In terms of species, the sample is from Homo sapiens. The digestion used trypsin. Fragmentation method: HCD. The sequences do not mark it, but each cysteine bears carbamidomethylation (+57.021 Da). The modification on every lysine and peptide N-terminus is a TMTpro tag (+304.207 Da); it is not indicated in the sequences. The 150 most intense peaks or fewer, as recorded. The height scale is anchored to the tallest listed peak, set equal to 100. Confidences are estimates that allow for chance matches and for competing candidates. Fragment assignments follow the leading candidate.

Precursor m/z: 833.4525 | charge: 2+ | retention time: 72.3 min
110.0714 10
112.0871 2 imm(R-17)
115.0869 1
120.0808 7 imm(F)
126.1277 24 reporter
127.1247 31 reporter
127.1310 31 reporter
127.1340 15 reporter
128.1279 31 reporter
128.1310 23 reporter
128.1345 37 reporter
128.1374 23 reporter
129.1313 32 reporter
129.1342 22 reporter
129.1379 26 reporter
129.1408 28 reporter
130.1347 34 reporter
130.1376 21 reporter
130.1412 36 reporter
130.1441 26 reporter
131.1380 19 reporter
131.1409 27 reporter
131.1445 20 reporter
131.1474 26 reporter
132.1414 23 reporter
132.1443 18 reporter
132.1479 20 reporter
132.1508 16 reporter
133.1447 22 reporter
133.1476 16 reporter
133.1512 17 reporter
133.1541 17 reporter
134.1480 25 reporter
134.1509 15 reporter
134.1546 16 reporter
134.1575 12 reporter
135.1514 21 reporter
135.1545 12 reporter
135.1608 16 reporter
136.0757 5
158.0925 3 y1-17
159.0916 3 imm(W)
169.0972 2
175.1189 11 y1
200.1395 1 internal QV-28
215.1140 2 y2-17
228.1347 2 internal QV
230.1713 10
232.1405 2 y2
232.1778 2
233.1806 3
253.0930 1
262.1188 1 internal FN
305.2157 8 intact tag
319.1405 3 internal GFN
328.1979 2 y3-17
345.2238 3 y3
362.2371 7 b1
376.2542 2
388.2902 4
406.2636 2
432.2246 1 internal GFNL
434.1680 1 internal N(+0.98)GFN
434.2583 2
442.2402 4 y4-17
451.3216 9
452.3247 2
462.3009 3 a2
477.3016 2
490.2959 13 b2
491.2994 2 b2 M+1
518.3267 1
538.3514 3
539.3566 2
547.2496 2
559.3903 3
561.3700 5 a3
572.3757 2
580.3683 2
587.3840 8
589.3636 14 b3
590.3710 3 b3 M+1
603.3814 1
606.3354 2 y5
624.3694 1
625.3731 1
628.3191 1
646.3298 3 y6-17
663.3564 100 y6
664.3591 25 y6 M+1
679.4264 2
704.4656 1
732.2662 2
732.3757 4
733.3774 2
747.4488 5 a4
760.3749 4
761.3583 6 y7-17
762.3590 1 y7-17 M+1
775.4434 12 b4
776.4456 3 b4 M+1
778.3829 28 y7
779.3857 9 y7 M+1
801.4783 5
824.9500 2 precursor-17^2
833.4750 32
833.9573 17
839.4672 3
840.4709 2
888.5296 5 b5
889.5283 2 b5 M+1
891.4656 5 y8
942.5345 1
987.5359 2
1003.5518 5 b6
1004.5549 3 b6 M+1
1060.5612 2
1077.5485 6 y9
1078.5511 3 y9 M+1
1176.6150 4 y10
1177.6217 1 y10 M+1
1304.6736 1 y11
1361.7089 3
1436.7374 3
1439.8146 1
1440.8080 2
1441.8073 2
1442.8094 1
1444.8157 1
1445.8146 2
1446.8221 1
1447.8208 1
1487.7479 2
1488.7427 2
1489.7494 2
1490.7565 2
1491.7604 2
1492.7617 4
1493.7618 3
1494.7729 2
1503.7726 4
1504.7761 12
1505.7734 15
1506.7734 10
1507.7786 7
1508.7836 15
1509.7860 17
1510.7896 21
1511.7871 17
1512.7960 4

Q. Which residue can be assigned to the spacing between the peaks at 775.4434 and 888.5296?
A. Gap of 113.0862 observed, consistent with residue mass 113.0841 for leucine or isoleucine (L/I).

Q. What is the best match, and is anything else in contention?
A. GQVWIN(+0.98)GFNLGR
Posterior probability: 0.99

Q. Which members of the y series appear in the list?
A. y1, y2, y3, y5, y6, y7, y8, y9, y10 and y11.